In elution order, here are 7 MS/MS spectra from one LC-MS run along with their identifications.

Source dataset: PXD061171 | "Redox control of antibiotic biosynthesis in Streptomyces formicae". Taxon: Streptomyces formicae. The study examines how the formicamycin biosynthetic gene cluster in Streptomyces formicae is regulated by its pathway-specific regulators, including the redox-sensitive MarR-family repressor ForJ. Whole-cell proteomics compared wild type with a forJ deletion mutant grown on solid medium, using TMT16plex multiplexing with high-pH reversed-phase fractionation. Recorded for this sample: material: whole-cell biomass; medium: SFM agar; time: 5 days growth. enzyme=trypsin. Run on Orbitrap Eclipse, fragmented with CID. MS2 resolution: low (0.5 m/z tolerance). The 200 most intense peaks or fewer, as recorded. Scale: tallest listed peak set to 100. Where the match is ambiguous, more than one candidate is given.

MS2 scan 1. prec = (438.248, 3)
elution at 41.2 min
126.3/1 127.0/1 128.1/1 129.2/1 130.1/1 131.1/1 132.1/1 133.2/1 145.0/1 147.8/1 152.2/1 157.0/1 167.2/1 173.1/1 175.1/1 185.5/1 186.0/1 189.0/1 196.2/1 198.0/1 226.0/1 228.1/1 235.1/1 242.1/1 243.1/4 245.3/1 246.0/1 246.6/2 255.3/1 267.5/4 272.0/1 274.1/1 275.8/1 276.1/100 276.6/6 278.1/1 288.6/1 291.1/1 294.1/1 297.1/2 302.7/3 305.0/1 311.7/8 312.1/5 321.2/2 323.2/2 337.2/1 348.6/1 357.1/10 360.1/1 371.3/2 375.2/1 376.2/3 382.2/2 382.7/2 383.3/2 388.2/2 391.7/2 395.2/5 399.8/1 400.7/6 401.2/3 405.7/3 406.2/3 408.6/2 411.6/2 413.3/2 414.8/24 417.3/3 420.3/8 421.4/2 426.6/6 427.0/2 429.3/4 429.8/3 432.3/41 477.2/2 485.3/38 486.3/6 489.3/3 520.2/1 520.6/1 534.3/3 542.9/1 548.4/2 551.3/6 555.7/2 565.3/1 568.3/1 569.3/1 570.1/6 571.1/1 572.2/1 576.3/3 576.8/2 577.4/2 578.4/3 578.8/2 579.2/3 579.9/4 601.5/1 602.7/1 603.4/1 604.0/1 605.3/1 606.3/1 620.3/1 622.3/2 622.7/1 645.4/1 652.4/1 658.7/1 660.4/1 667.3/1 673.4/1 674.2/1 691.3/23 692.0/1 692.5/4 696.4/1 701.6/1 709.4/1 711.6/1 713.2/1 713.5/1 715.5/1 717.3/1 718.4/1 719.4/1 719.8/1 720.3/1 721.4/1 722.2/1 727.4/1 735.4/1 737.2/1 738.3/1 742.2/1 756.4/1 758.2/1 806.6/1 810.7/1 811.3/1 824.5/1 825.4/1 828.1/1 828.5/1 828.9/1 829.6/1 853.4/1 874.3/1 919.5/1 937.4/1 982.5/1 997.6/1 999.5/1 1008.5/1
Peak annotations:
  388.2 y3 +NVR
  485.3 y4 +P
  243.1 y4++
  311.7 y5++ +H
  376.2 b1 +[TMTpro]-A
  489.3 b2 +L
  576.3 b3 +S
  691.3 b4 +D
  414.8 b5++ +H
  405.7 b5-H2O++
  432.3 parent-H2O+++
  486.3 y4 M+1
Candidate: [TMTpro]-ALSDHPNVR (0.99)
Mods: a TMTpro tag on the N-terminus; Calculated monoisotopic mass: 1311.7220 Da; Precursor neutral mass: 1311.722 Da; Order not fixed by the main ion series: N7-R9

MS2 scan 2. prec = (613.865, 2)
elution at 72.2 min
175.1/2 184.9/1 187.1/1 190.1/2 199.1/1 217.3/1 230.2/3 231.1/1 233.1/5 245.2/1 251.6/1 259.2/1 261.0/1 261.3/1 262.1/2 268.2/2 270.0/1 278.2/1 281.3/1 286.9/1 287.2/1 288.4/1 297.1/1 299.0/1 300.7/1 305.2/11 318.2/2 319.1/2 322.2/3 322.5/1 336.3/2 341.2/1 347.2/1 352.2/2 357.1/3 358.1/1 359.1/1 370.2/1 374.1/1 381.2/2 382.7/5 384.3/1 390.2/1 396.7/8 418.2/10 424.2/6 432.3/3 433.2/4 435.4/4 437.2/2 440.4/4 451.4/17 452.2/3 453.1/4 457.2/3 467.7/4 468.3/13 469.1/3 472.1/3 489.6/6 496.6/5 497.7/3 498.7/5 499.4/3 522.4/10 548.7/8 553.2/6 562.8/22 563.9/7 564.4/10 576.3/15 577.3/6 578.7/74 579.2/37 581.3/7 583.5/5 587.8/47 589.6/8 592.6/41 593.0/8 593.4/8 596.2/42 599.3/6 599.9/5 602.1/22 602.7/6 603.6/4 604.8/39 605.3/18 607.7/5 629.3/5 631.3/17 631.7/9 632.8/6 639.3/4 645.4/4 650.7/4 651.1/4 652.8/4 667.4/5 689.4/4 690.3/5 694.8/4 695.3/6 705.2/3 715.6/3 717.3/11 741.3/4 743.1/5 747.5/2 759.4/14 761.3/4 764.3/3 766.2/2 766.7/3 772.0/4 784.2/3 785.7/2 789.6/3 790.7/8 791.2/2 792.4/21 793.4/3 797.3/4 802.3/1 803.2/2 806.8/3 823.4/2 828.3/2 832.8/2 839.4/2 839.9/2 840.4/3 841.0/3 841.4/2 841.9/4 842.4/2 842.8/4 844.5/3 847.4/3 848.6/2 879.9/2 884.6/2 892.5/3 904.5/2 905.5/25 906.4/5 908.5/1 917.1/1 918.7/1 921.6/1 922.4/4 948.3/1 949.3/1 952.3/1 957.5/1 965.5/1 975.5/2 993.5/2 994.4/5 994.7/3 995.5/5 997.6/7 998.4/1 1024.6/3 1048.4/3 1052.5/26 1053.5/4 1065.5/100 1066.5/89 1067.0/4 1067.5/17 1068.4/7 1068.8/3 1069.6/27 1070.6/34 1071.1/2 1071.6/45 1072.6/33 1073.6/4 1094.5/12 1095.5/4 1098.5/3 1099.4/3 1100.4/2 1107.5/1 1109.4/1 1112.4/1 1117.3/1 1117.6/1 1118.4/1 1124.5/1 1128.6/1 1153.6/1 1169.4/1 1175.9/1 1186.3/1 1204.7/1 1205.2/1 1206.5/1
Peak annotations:
  175.1 y1 +R
  322.2 y2 +F
  631.3 y5 +PVL
  759.4 y6 +Q
  468.3 b1 +[TMTpro]-Y
  596.2 b2 +Q
  792.4 b4 +PV
  905.5 b5 +L
  1052.5 b6 +F
  305.2 y2-NH3
  418.2 y3-NH3
  579.2 b2-NH3
  604.8 parent-H2O++
  469.1 b1 M+1
  793.4 b4 M+1
  906.4 b5 M+1
  1053.5 b6 M+1
Candidate: [TMTpro]-YQPVLFR (0.95)
Mods: a TMTpro tag on the N-terminus; Calculated monoisotopic mass: 1225.7144 Da; Precursor neutral mass: 1225.715 Da; Order not fixed by the main ion series: P3-V4

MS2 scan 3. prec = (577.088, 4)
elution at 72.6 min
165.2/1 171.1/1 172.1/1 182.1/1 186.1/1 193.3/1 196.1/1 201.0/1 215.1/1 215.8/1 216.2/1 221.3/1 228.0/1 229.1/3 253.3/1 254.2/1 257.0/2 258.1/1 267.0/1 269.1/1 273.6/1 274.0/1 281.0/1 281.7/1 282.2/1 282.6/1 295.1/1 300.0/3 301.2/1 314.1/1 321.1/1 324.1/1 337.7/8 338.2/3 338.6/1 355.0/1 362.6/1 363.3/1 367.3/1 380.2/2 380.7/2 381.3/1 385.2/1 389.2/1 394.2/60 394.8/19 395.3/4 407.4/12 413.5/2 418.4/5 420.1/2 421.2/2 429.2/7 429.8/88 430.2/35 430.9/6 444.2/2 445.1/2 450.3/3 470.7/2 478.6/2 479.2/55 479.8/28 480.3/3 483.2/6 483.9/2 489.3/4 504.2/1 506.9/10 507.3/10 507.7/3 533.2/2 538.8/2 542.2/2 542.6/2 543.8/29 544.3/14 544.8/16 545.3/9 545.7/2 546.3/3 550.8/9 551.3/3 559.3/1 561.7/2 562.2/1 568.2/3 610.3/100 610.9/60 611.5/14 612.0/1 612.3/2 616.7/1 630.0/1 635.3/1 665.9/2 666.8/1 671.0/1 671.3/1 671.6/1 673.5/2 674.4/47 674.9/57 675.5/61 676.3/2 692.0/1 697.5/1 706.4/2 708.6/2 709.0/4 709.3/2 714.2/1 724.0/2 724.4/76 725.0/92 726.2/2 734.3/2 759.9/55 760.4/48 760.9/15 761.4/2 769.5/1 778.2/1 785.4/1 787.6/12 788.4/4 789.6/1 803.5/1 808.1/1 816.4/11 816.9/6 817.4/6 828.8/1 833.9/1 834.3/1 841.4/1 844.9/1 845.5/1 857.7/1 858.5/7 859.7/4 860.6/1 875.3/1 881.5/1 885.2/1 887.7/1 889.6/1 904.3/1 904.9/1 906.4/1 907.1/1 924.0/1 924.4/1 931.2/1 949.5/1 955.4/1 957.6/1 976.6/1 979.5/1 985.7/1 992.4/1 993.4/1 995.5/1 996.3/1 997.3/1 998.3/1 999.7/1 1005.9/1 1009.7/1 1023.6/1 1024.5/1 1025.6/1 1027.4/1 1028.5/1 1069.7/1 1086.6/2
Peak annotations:
  610.3 y11++
  407.4 y11+++
  674.9 y12++ +E
  759.9 y14++ +AV
  507.3 y14+++
  816.4 y15++ +I
  418.4 b1 +[TMTpro]-I
  489.3 b2 +A
  674.4 b4 +GQ
  787.6 b5 +I
  858.5 b6 +A
  543.8 b8++ +VE
  229.1 y2-NH3
  724.4 y6 or y13++
  788.4 b5 M+1
  859.7 b6 M+1
Candidate: [TMTpro]-IAGQIAVEPGEVIPRPQAR (0.99)
Mods: a TMTpro tag on the N-terminus; Calculated monoisotopic mass: 2304.3239 Da; Precursor neutral mass: 2304.323 Da; Order not fixed by the main ion series: G3-Q4, P9-R19

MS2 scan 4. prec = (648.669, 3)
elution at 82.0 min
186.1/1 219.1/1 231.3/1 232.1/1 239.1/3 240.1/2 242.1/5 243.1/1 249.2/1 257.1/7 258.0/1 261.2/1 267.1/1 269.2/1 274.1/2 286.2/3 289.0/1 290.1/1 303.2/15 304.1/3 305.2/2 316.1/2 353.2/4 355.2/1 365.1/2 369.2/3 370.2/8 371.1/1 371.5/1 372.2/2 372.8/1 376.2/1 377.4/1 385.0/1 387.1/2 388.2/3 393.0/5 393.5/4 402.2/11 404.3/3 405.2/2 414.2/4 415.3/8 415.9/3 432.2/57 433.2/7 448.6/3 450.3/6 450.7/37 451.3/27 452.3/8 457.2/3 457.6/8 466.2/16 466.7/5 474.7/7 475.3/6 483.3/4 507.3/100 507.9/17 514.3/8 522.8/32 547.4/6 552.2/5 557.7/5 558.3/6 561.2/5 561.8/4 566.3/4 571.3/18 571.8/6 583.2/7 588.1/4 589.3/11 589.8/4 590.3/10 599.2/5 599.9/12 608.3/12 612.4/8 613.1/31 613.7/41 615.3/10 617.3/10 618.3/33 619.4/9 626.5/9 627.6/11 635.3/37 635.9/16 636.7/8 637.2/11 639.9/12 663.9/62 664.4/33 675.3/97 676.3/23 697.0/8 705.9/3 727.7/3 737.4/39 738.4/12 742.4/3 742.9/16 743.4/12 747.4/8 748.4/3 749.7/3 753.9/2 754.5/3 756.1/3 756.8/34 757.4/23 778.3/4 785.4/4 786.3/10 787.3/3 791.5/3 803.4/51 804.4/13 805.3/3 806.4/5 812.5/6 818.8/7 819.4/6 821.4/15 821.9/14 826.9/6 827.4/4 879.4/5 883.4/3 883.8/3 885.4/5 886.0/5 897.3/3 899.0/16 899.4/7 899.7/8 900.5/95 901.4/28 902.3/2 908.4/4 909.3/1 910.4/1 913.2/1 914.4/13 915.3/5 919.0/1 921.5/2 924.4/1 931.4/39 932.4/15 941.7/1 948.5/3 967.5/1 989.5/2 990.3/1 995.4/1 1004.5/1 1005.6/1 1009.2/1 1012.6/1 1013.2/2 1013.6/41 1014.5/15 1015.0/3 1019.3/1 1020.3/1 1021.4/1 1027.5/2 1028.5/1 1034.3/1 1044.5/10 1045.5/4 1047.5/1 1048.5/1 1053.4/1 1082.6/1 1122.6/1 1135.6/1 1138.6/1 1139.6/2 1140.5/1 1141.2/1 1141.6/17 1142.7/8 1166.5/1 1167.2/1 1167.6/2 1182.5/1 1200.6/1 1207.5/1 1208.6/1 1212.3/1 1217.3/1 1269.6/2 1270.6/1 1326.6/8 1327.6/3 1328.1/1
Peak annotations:
  303.2 y2 +QR
  432.2 y3 +E
  618.3 y4 +W
  675.3 y5 +G
  803.4 y6 +Q
  402.2 y6++
  931.4 y7 +Q
  466.2 y7++
  1044.5 y8 +L
  522.8 y8++
  404.3 b1 +[TMTpro]-V
  475.3 b2 +A
  737.4 b4 +DF
  900.5 b5 +Y
  450.7 b5++
  1013.6 b6 +L
  507.3 b6++
  1141.6 b7 +Q
  571.3 b7++
  635.3 b8++ +Q
  1326.6 b9 +G
  663.9 b9++
  756.8 b10++ +W
  821.4 b11++ +E
  286.2 y2-NH3
  414.2 y3-H2O
  786.3 y6-NH3
  914.4 y7-NH3
  626.5 b8-H2O++
  433.2 y3 M+1
  619.4 y4 M+1
  676.3 y5 M+1
  738.4 b4 M+1
  787.3 y6-NH3 M+1
  804.4 y6 M+1
  901.4 b5 M+1
  915.3 y7-NH3 M+1
  932.4 y7 M+1
  1014.5 b6 M+1
  1045.5 y8 M+1
  1142.7 b7 M+1
  1327.6 b9 M+1
Candidate: [TMTpro]-VADFYLQQGWEQR (0.99)
Mods: a TMTpro tag on the N-terminus; Calculated monoisotopic mass: 1942.9862 Da; Precursor neutral mass: 1942.985 Da; Order not fixed by the main ion series: D3-F4, Q12-R13

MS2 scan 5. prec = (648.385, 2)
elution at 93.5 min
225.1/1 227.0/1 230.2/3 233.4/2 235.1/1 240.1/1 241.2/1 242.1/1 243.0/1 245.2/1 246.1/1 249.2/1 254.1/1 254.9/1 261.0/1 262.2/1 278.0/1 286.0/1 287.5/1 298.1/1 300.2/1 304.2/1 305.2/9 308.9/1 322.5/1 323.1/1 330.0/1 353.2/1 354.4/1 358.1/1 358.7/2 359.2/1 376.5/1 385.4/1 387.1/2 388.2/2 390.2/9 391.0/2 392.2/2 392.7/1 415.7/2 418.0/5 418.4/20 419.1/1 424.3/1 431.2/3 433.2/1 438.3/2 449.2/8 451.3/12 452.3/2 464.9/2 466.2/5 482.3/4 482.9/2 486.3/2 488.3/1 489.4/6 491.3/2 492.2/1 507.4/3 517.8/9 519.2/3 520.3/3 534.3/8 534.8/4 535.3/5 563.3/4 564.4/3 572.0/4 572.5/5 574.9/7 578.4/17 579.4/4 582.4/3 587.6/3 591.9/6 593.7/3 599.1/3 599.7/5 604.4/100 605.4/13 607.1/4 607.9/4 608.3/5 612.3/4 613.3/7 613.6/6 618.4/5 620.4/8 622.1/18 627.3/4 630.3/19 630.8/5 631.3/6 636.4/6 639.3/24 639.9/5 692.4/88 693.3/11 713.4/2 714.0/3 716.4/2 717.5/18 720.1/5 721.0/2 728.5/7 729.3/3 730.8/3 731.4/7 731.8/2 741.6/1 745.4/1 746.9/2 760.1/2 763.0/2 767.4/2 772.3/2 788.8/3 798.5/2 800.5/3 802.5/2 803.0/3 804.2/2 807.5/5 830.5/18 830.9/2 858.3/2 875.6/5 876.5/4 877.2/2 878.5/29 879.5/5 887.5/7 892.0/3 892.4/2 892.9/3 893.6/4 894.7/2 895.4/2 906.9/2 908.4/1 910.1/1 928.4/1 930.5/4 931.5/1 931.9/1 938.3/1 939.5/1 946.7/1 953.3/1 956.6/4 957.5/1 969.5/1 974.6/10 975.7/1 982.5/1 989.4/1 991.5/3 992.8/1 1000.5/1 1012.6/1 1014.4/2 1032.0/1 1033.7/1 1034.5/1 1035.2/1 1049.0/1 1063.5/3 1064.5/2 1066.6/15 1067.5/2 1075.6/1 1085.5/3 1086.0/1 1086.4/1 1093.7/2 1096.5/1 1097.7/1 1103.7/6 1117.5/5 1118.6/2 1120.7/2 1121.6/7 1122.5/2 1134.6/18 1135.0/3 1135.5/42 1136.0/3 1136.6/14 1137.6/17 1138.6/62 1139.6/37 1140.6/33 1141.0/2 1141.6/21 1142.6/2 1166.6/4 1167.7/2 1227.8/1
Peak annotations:
  466.2 y4
  692.4 y6 +LI
  807.5 y7 +D
  878.5 y8 +A
  418.4 b1 +[TMTpro]-I
  489.4 b2 +A
  604.4 b3 +D
  717.5 b4 +L
  830.5 b5 +I
  887.5 b6 +G
  974.6 b7 +S
  1121.6 b8 +F
  305.2 y2-NH3
  392.2 y3-NH3
  449.2 y4-NH3
  956.6 b7-H2O
  1103.7 b8-H2O
  390.2 a1
  1093.7 a8
  639.3 parent-H2O++
  605.4 b3 M+1
  693.3 y6 M+1
  879.5 y8 M+1
  957.5 b7-H2O M+1
  975.7 b7 M+1
  1122.5 b8 M+1
Candidate: [TMTpro]-IADLIGSFR (0.99)
Mods: a TMTpro tag on the N-terminus; Calculated monoisotopic mass: 1294.7570 Da; Precursor neutral mass: 1294.755 Da; Order not fixed by the main ion series: none

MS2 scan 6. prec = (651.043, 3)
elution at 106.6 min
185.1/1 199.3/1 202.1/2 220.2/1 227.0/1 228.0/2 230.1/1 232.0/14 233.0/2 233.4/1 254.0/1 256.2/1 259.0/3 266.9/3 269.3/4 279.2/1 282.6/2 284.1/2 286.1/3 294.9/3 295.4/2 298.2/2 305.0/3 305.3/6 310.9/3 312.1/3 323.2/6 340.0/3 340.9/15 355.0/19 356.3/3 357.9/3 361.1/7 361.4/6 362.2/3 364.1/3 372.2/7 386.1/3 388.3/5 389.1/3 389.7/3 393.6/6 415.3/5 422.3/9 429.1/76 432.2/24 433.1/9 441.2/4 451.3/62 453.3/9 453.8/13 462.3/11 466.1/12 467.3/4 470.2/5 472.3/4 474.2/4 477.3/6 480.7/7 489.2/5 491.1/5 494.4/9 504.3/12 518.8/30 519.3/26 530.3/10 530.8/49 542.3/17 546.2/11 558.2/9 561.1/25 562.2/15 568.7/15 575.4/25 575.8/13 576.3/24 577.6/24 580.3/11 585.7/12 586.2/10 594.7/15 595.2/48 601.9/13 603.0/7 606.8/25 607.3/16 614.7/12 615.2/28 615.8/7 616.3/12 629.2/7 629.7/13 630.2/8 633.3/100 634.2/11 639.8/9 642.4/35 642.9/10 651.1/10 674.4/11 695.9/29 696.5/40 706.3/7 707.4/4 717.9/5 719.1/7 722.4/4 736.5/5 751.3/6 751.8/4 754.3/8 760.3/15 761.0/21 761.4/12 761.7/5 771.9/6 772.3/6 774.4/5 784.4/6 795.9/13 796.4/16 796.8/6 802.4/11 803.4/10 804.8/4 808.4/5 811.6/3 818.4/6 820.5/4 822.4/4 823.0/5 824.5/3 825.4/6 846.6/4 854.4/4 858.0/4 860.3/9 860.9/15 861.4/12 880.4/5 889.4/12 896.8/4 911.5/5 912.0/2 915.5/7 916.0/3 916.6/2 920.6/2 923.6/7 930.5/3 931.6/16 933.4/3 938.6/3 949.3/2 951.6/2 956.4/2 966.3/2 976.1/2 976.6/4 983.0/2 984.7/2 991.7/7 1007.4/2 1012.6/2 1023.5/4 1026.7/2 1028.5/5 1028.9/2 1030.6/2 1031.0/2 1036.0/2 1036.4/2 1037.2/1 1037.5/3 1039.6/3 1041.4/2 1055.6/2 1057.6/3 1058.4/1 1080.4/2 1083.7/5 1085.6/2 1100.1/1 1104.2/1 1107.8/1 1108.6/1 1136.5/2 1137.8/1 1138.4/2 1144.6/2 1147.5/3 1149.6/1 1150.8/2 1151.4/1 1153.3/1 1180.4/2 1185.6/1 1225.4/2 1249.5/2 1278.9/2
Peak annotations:
  232.0 y2 +GR
  361.1 y3 +E
  432.2 y4 +A
  561.1 y5 +E
  674.4 y6 +L
  802.4 y7 +Q
  915.5 y8 +L
  1028.5 y9 +L
  615.2 y11++ +TV
  824.5 b5
  923.6 b6 +V
  518.8 b7++ +L
  575.4 b8++ +L
  639.8 b9++ +Q
  695.9 b10++ +L
  760.3 b11++ +E
  795.9 b12++ +A
  860.9 b13++ +E
  889.4 b14++ +G
  433.1 y4 M+1
Candidate: [TMTpro]-TFVATVLLQLEAEGR (0.90)
Mods: a TMTpro tag on the N-terminus; Calculated monoisotopic mass: 1950.1111 Da; Precursor neutral mass: 1950.107 Da; Order not fixed by the main ion series: T1-A4

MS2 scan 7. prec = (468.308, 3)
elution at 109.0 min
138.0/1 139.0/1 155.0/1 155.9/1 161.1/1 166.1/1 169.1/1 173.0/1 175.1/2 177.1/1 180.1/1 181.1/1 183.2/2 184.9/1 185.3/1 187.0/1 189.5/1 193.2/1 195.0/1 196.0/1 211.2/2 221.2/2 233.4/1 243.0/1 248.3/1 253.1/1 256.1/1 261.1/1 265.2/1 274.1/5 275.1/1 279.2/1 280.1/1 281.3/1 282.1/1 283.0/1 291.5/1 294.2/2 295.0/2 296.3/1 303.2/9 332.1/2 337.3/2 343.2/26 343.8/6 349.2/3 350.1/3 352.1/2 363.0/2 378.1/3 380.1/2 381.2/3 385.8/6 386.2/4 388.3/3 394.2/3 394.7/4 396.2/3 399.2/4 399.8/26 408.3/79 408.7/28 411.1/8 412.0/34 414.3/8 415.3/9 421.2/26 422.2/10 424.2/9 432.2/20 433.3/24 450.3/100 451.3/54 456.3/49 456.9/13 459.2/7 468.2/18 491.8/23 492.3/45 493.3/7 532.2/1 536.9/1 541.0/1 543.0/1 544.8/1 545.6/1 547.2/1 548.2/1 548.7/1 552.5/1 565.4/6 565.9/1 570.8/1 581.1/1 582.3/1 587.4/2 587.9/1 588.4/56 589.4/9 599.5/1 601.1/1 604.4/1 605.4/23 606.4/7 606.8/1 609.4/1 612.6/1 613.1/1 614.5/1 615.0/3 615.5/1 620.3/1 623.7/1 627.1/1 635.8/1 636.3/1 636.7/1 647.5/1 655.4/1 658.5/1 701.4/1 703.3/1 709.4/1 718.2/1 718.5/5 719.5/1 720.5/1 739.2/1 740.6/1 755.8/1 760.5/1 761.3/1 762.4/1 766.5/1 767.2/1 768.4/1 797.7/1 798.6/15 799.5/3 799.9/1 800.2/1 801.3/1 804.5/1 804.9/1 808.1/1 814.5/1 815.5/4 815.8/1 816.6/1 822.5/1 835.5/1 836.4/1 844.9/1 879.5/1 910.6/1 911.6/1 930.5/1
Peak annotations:
  175.1 y1 +R
  274.1 y2 +V
  421.2 y3 +F
  492.3 y4 +A
  605.4 y5 +L
  303.2 y5++
  718.5 y6 +I
  815.5 y7 +P
  408.3 y7++
  588.4 b3 +[TMTpro]-LGL
  343.2 b4++ +P
  798.6 b5 +I
  399.8 b5++
  456.3 b6++ +L
  491.8 b7++ +A
  565.4 b8++ +F
  615.0 b9++ +V
  422.2 y3 M+1
  589.4 b3 M+1
  606.4 y5 M+1
  719.5 y6 M+1
  799.5 b5 M+1
Candidate: [TMTpro]-LGLPILAFVR (0.99)
Mods: a TMTpro tag on the N-terminus; Calculated monoisotopic mass: 1401.9032 Da; Precursor neutral mass: 1401.902 Da; Order not fixed by the main ion series: L1-L3